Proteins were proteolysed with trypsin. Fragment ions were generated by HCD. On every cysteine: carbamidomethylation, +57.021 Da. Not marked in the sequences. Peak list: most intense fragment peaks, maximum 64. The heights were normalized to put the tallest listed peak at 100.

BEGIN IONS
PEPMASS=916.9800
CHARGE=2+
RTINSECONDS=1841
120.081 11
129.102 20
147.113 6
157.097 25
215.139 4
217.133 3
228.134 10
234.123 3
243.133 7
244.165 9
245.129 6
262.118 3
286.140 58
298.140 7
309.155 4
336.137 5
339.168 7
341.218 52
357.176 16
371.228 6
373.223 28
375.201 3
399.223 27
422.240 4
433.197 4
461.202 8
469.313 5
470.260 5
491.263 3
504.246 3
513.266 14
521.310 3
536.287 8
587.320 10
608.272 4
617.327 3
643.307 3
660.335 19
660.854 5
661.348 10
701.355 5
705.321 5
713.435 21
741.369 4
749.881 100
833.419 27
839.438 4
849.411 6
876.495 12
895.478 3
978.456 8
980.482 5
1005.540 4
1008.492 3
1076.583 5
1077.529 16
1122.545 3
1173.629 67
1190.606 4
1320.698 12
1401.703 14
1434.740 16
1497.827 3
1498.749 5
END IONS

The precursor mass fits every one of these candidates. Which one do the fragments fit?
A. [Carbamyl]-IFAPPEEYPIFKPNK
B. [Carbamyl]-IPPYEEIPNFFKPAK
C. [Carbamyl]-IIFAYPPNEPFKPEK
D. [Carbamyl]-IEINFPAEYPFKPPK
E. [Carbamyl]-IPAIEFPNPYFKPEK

D, namely [Carbamyl]-IEINFPAEYPFKPPK. In terms of matched b and y ions, the counts are 3 for A, 3 for B, 2 for C, 18 for D and 2 for E.

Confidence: 0.99
Peak labels:
immonium F	120.081
a1	129.102
y1	147.113
b1	157.097
internal-EI-CO	215.139
internal-FP-CO	217.133
internal-IN	228.134
internal-NF-CO	234.123
internal-EI	243.133
y2	244.165
internal-FP	245.129
internal-NF	262.118
b2	286.140
internal-PAE	298.140
internal-EIN-H2O	339.168
y3	341.218
internal-EIN	357.176
a3	371.228
internal-PFK	373.223
internal-INF	375.201
b3	399.223
internal-PAEY	461.202
y4	469.313
internal-EINF	504.246
b4	513.266
internal-YPFK	536.287
y10 2+	587.320
b5-NH3	643.307
b5	660.335
y11 2+	660.854
internal-PAEYPF	705.321
y6	713.435
y7	876.495
y8	1005.540
y9	1076.583
y10	1173.629
y11	1320.698
y12	1434.740